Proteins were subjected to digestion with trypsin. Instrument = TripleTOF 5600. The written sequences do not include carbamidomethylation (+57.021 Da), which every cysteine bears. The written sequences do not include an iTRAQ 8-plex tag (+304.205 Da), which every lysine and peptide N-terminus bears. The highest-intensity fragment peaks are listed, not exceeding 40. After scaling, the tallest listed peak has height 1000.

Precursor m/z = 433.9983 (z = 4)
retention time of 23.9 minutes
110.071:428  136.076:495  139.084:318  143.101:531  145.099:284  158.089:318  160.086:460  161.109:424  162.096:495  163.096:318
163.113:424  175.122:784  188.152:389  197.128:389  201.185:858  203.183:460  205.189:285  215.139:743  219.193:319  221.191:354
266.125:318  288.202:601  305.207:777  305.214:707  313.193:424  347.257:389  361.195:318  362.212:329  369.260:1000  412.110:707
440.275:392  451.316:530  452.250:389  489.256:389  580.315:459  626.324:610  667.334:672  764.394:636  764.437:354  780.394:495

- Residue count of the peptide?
  Residues: 9.

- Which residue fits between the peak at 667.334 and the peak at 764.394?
  Difference 97.060, in line with proline (P) (residue mass 97.053).

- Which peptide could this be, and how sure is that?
  KMTPSYEIR
Confidence in the match: very strong
Alternative assignments: none found

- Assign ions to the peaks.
  imm Y 136.076 | y1-NH3 158.089 | y1 175.122 | y2 288.202 | tag ion 305.214 | b1++ 369.260 | y4 580.315 | y5 667.334 | y6 764.394